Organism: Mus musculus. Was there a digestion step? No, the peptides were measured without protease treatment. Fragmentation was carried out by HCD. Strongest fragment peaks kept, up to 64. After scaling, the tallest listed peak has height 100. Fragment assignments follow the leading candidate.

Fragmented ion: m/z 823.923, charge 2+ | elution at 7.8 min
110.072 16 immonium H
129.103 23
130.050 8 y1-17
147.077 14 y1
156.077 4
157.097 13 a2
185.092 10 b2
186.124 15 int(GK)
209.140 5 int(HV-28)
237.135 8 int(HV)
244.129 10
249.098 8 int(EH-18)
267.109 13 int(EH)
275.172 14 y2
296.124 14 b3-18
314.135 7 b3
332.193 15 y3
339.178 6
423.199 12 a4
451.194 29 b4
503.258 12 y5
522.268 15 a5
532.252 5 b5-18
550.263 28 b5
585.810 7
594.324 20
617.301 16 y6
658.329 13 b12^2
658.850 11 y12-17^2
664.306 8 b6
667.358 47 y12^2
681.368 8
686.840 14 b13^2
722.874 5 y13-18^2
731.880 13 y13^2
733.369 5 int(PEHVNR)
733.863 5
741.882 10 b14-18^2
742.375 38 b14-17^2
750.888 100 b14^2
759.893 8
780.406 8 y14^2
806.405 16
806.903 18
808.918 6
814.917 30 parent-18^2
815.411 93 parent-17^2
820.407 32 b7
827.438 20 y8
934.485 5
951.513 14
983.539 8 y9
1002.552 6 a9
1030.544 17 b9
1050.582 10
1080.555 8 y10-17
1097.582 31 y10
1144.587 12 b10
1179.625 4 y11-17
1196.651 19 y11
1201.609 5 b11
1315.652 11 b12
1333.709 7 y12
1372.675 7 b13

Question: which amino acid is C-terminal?
Glutamine [Q].

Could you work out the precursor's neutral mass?
Multiplying (m/z − 1.00728) by 2 gives a neutral mass of 1645.831 Da.

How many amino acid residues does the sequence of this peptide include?
15 residues in total.

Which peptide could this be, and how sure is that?
SPEHVNRPINGNGKQ
Confidence in the match: secure, 99%
Runners-up: n/a

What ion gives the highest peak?
The identity of the m/z 750.888 peak is b14^2: the first 14 residues (SPEHVNRPINGNGK), charge 2+.

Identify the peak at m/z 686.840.
m/z 686.840 is due to b13^2, that is, the first 13 residues (SPEHVNRPINGNG), charge 2+.

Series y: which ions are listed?
y1, y2, y3, y5, y6, y8, y9, y10, y11, y12, y13 and y14.

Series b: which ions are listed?
b2, b3, b4, b5, b6, b7, b9, b10, b11, b12, b13 and b14.